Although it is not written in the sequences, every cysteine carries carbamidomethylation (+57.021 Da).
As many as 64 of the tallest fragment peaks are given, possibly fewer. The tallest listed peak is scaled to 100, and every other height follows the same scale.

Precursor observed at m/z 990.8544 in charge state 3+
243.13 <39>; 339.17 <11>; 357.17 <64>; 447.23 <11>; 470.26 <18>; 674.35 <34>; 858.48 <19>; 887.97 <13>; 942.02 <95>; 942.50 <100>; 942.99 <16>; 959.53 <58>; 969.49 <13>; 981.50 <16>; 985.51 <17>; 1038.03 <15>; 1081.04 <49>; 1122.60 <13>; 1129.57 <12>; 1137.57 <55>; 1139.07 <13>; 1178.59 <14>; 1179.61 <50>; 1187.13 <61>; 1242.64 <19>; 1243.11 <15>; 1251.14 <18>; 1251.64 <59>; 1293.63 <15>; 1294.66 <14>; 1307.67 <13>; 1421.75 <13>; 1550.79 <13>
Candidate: LENLQVLAH[+15.9949]RTEEKNGYTAIQVGGGTR, 0.65 or none of these, 0.35
Interpreted peaks: 243.13: b2; 339.17: b3-H2O; 357.17: b3; 447.23: y5; 470.26: b4; 674.35: y7; 858.48: y9; 887.97: b15-NH3 2+; 942.50: y10-NH3; 959.53: y10; 1081.04: y20 2+; 1122.60: y11; 1137.57: y21 2+; 1178.59: y22-NH3 2+; 1179.61: y12; 1187.13: y22 2+; 1242.64: y23-NH3 2+; 1251.14: y23 2+; 1293.63: y13; 1307.67: y24 2+; 1421.75: y14; 1550.79: y15

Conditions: Material from Hyphomicrobium sp. MC8b was analysed. Sample conditions: strain: MC8b; material: cells; medium: mineral minimal medium; time: exponential phase; genome: PRJEB40967. Digestion: trypsin. Acquisition was done on Q Exactive HF.